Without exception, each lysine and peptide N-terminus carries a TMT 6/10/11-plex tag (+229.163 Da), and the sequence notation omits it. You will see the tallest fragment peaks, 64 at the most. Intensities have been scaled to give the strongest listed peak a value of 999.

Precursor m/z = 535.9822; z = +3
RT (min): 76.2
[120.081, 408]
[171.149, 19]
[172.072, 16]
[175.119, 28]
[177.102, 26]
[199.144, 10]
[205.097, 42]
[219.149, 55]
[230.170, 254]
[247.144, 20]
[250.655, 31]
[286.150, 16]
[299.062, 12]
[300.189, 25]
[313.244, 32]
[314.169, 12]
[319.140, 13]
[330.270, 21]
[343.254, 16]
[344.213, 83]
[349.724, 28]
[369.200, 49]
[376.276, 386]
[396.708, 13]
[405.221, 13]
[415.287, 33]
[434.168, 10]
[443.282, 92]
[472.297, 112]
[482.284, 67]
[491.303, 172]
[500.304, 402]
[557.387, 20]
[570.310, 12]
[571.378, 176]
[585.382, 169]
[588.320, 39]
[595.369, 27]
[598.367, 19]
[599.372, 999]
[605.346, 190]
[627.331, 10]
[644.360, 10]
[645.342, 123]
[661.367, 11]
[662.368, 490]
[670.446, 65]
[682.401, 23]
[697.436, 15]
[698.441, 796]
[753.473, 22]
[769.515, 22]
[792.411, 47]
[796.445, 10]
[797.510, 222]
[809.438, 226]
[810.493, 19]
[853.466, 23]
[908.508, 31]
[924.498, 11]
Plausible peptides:
  LELPAGNSLLGHR, 90%
Modifications: only the fixed ones
Molecular formula: C68[13C]4H121N20[15N]O20
Cleavages seen: 11 of 12
Organism: Drosophila melanogaster
Neutral mass: 1604.925 Da
Assigned peaks:
175.119 → y1
230.170 → whole tag
343.254 → b1
369.200 → y3
472.297 → b2
482.284 → y4
557.387 → a3
585.382 → b3
595.369 → y5
682.401 → y6
753.473 → b5
796.445 → y7
810.493 → b6
853.466 → y8
924.498 → y9

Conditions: Organism(s): Drosophila melanogaster. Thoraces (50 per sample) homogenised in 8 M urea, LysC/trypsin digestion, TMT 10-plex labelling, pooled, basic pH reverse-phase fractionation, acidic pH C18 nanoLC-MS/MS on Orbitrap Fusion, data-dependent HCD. The sample: run type: fraction series; strain: w1118; material: thorax (skeletal muscle), male; mixed conditions: age 1 week and 8 weeks; fraction: 1. enzyme=trypsin. Fragment spectra were generated by HCD and measured on Orbitrap Fusion.